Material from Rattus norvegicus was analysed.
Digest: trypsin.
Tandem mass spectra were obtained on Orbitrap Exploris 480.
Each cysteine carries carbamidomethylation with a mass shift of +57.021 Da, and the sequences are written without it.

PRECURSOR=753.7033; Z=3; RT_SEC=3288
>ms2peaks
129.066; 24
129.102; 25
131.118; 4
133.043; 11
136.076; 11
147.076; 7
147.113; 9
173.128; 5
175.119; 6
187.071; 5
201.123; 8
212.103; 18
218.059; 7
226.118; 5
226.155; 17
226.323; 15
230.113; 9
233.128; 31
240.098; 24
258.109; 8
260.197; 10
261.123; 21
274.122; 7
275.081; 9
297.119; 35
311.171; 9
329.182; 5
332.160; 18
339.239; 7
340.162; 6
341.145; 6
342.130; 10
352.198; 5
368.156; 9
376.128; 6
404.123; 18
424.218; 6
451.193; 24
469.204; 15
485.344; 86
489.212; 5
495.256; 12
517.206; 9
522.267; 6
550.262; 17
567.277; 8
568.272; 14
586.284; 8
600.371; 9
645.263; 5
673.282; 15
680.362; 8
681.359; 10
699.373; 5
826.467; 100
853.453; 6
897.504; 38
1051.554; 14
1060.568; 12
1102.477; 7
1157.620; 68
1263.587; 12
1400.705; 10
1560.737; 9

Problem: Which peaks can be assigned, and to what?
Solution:
147.113: y1
260.197: y2
485.344: y4
600.371: y5
826.467: y7
897.504: y8
1060.568: y9
1157.620: y10
1400.705: y13
1560.737: y14
258.109: b2
586.284: b6
699.373: b7
1102.477: b11
129.102: y1-H2O
240.098: b2-H2O
297.119: b3-H2O
368.156: b4-H2O
469.204: b5-H2O
568.272: b6-H2O
681.359: b7-H2O
230.113: a2
129.066: int GA
173.128: int TV-CO
187.071: int GE
201.123: int TV
218.059: int CG
226.155: int PK
233.128: int PY-CO
261.123: int PY
274.122: int LC
275.081: int CGG
329.182: int GATV
332.160: int PYA
339.239: int PKL
341.145: int GGEP
342.130: int PED
404.123: int CGGE
567.277: int PEDPK
673.282: int PYAPED
680.362: int PEDPKL
133.043: C(cam) immonium
136.076: Y immonium

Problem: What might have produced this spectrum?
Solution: EQGATVLCGGEPYAPEDPKLK
How sure: 99%
Alternatives: n/a

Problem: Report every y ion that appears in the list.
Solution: y1, y2, y4, y5, y7, y8, y9, y10, y13 and y14.

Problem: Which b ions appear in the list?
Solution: b2, b6, b7 and b11.

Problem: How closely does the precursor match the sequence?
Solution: Calculated m/z: 753.7036; error: -0.4 ppm.

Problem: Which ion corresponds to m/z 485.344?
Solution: Peak m/z 485.344 -> y4: the last 4 residues (PKLK), charge 1+.